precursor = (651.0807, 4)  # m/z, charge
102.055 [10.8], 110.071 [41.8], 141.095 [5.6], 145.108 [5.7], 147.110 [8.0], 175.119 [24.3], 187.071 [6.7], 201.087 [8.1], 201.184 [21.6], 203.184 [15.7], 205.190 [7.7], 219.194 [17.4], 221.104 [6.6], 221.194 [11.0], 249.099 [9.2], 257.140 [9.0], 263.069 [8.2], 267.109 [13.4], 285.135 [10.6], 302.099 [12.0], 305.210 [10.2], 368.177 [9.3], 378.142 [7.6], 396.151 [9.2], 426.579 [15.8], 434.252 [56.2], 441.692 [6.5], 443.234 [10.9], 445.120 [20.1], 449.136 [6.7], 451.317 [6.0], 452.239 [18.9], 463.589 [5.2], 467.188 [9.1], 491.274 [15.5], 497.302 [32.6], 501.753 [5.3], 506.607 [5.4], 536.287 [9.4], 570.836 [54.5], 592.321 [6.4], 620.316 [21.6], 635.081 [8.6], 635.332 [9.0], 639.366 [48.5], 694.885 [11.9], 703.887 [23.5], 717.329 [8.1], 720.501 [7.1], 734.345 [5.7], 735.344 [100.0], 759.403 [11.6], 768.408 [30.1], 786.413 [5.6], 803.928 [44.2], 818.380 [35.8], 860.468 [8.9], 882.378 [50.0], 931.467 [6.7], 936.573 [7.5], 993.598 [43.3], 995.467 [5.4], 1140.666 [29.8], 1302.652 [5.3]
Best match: [iTRAQ8plex]-EGEDM[Oxidation]IAEEHFGSEK[iTRAQ8plex]IR
Conf.: 99%
Also possible: nothing close
Chemical formula: C97[13C]14H177N29[15N]2O38S
Mass error: -2.5 ppm
Bond coverage: 14 of 16
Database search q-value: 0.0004
Measured neutral mass: 2600.294 Da
Order not shown by the fragments: S13-E14, K15-I16
Peak annotations:
735.34 b4
434.25 b1
570.84 y7++
882.38 b5
639.37 y8++
803.93 y11++
993.60 y6
110.07 Imm-H
818.38 b5-CH4SO
497.30 y6++
768.41 y10++
1140.67 y7
175.12 y1
703.89 y9++
620.32 b3
426.58 y8+++
491.27 b2
267.11 internal-EH
302.10 internal-GED
694.89 y9-H2O++
759.40 y10-H2O++
102.06 Imm-E
285.14 internal-HF
305.21 whole tag
536.29 y11+++
249.10 internal-EH-H2O
396.15 internal-EEH
467.19 internal-AEEH
257.14 internal-HF-CO
635.33 prec-CH4SO++++ 13C
860.47 y12++
635.08 prec-CH4SO++++
263.07 internal-DM[Oxidation]
717.33 b4-H2O
201.09 internal-AE
378.14 internal-EEH-H2O
936.57 y5
720.50 y3
449.14 internal-GEDM[Oxidation]
187.07 internal-GE
931.47 b6-CH4SO
592.32 a3
995.47 b6

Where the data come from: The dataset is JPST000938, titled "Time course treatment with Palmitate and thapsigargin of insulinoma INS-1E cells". This one is from Rattus rattus. The sample: material: INS-1E insulinoma cells; strain: INS-1E. The enzyme used for digestion was trypsin. The mass spectrometer used was LTQ Orbitrap Velos, with HCD as the fragmentation method.